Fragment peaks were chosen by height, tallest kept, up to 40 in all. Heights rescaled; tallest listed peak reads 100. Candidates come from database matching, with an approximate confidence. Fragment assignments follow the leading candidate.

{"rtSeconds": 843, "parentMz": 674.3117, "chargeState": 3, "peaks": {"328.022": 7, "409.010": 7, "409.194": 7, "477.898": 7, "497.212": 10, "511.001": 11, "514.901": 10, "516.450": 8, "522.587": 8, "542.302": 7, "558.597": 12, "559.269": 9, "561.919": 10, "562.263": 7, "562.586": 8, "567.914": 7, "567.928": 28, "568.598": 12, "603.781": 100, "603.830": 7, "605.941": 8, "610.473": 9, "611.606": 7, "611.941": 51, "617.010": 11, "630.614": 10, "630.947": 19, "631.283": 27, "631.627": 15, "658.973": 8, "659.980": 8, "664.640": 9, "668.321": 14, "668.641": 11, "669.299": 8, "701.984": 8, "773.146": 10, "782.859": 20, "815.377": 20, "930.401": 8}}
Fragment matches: 631.283: y6; 815.377: y8; 930.401: y9; 603.781: b10²⁺; 782.859: b14²⁺; 668.641: precursor-NH3³⁺
Plausible peptides:
* RERFSQSAEDPSSSHMGI	0.60

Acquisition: The origin of the sample is Mus musculus. Conditions of this sample: material: muscle; extract: endogenous peptide extract. Peptides analyzed as is, no protease digest. What were the spectra measured on? timsTOF HT.